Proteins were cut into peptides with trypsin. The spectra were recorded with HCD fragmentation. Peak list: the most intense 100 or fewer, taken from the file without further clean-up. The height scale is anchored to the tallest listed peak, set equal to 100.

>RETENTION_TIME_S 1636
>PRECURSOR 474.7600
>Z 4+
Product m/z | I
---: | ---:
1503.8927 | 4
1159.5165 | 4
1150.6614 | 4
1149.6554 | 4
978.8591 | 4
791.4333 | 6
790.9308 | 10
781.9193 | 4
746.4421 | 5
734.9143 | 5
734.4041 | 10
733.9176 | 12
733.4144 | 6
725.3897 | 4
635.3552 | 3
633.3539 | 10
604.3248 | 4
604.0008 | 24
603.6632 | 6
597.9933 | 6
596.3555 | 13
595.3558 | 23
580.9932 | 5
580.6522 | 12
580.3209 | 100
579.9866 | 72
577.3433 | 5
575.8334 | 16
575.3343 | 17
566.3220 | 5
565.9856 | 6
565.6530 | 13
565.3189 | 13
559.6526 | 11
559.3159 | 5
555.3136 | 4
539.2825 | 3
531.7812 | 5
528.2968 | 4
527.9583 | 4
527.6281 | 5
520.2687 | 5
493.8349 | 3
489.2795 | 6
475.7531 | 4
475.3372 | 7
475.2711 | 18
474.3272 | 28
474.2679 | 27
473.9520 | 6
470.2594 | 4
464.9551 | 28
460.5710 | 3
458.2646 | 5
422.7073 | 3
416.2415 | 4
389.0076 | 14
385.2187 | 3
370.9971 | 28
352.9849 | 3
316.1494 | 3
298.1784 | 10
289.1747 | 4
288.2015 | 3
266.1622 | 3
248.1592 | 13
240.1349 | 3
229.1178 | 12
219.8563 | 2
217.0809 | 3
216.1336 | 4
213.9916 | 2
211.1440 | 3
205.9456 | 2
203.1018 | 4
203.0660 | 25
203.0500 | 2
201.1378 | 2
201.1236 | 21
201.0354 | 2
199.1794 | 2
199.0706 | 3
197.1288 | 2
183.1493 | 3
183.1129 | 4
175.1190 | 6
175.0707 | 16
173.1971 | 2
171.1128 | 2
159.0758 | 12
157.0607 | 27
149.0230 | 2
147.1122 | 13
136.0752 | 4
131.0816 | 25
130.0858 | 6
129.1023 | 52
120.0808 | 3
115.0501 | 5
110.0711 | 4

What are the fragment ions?
  147.1122 y1+
  385.2187 y3+
  595.3558 y5+
  298.1784 y5++
  470.2594 y8++
  1149.6554 y10+
  575.3343 y10++
  733.4144 y13++
  489.2795 y13+++
  790.9308 y14++
  527.6281 y14+++
  565.3189 y15+++
  603.6632 y16+++
  203.0660 b2+
  316.1494 b3+
  422.7073 b8++
  129.1023 y1-H2O+
  130.0858 y1-NH3+
  266.1622 y2-H2O+
  577.3433 y5-H2O+
  289.1747 y5-H2O++
  781.9193 y14-H2O++
  175.0707 a2+
  555.3136 internal-PLSEK
  110.0711 immonium H
  527.9583 y14+++ M+1
  528.2968 y14+++ M+2
  565.6530 y15+++ M+1
  565.9856 y15+++ M+2
  566.3220 y15+++ M+3
  575.8334 y10++ M+1
  596.3555 y5+ M+1
  791.4333 y14++ M+1
  1150.6614 y10+ M+1

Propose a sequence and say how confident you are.
SDLDTSKPLSEKPITHK
Probability: 0.99

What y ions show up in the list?
y1, y3, y5, y8, y10, y13, y14, y15 and y16.

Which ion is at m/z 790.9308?
For m/z 790.9308, the assignment is y14++: the last 14 residues (DTSKPLSEKPITHK), charge 2+.

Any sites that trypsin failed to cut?
No, none.